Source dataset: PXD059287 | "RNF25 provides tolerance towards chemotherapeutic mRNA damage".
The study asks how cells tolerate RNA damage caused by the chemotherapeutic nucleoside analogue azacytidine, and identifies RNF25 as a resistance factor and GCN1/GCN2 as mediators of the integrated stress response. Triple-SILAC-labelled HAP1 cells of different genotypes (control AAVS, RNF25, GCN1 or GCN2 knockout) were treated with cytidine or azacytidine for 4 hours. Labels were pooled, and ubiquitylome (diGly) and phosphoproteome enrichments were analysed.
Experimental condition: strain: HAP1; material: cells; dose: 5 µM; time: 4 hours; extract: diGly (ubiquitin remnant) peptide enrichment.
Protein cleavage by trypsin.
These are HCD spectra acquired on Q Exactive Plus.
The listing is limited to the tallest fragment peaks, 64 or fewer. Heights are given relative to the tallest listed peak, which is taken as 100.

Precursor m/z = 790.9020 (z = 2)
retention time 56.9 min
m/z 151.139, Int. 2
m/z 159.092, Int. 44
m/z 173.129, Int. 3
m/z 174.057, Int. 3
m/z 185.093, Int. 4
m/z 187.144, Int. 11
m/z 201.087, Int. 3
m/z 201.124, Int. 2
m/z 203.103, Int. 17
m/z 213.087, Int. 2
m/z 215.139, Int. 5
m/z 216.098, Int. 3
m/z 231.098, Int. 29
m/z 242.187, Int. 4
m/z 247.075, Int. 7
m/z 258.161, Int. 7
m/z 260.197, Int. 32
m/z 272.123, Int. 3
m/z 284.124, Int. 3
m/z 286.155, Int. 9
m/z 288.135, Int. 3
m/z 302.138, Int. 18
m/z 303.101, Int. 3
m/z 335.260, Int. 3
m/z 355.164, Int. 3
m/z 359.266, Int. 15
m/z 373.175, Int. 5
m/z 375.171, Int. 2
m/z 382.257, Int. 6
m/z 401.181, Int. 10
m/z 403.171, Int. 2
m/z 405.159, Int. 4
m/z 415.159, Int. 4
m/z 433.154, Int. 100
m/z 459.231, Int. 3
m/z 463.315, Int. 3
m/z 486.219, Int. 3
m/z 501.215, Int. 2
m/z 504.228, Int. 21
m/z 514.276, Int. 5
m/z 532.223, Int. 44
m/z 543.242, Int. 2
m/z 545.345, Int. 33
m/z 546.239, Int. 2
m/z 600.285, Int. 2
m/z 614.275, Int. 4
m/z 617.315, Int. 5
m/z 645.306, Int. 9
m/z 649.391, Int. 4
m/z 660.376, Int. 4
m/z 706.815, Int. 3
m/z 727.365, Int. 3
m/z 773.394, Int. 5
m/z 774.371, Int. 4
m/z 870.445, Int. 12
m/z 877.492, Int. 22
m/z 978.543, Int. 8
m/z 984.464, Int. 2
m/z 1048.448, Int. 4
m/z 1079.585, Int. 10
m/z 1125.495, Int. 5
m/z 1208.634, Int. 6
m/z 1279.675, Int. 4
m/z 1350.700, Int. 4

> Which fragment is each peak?
y1+ (151.139); immonium W (159.092); a2+ (203.103); b2-H2O+ (213.087); b2+ (231.098); int EAA (272.123); b3-H2O+ (284.124); b3+ (302.138); y3+ (335.260); b4-H2O+ (355.164); b4+ (373.175); y4+ (463.315); int PMWQ (543.242); int PMWQA (614.275); y5+ (649.391); int PMWQAL (727.365); y7+ (877.492); y8+ (978.543); y9+ (1079.585); y10+ (1208.634); y11+ (1279.675); y12+ (1350.700)

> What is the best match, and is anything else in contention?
{"TEAAETTPMWQALK[+4.0251]": "99%"}